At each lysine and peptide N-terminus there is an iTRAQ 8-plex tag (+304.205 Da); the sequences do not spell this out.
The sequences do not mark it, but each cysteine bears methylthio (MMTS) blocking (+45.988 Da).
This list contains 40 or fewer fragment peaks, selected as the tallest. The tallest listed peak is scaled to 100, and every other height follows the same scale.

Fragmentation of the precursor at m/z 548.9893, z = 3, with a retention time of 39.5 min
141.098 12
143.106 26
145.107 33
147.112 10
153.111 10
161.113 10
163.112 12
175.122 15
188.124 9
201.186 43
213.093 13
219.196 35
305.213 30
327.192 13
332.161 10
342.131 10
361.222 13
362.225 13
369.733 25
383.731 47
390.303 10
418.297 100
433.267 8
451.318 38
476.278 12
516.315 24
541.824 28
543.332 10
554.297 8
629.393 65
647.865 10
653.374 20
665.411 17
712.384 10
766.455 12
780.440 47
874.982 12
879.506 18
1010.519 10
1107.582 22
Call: LPNHVDDVK (confident)
Theoretical neutral mass: 1643.9456 Da; Intensity explained: 45%; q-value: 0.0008; Protein match: Protein-lysine N-methyltransferase Lalb_Chr04g0257721 (Lalb_Chr04g0257721, A0A6A5MDY2); Position in protein: 142-150; Residues the ladder does not order: P2-N3, D7-V8
Peak annotations: intact tag at 305.213; b4++ at 383.731; a1+ at 390.303; b1+ at 418.297; b5++ at 433.267; y1+ at 451.318; b3+ at 629.393; y3+ at 665.411; b4+ at 766.455; y4+ at 780.440; y5+ at 879.506

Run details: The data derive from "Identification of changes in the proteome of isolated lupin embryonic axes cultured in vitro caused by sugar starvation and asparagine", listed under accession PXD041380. The study covers Lupinus albus and Lupinus mutabilis. Recorded for this sample: material: embryonic axes; time: 96 h in vitro culture; medium: Heller medium. enzyme=trypsin. These spectra were measured on Q Exactive.